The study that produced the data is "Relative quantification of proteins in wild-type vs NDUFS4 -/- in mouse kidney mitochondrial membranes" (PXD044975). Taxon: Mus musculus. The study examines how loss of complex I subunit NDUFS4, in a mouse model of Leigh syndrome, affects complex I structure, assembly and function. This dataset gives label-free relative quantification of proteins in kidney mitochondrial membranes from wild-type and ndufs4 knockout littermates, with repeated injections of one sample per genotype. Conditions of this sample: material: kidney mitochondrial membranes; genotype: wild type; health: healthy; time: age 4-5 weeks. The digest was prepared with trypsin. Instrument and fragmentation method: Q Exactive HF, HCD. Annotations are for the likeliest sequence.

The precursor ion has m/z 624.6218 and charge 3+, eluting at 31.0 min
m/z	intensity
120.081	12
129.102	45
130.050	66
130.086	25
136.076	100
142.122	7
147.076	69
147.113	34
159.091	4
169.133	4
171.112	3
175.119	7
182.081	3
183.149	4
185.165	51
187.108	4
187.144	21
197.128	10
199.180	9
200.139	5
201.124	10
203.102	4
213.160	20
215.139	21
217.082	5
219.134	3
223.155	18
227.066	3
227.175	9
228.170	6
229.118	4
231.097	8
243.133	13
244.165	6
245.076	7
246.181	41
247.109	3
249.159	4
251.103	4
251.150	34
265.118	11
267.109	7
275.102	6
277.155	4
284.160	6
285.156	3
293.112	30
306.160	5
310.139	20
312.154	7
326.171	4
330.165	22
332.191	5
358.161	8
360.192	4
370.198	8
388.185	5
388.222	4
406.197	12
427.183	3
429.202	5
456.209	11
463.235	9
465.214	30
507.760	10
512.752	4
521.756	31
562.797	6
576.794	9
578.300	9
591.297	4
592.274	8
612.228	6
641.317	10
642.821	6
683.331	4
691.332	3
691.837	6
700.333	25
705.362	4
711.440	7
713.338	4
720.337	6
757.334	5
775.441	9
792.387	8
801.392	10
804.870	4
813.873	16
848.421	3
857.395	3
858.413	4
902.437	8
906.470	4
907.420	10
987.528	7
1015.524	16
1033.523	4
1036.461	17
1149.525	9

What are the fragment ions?
y1 +Q = 147.076; y2 +Y = 310.139; b2 +HL = 251.150; b8^2+ = 465.214; b9^2+ +L = 521.756; b10^2+ +L = 578.300; b11^2+ +E = 642.821; b12^2+ +D = 700.333; y1-NH3 = 130.050; y2-NH3 = 293.112; b3-H2O = 370.198; b4-H2O^2+ = 229.118; b8-H2O^2+ = 456.209; b9-H2O^2+ = 512.752; b12-H2O^2+ = 691.332; a2 = 223.155; int(SEL-H2O) = 312.154; int(SEL) = 330.165; int(LED) = 358.161; Imm-Y = 136.076

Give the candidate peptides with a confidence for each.
1) HLHSTHSELLEDYYQ: near certain

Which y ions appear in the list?
y1 and y2.

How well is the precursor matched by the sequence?
From the calculated m/z, 624.6235, an error of -2.7 ppm follows.

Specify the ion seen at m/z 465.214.
At m/z 465.214 the ion is b8^2+, which denotes the first 8 residues (HLHSTHSE), charge 2+.

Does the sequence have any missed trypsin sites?
There are none.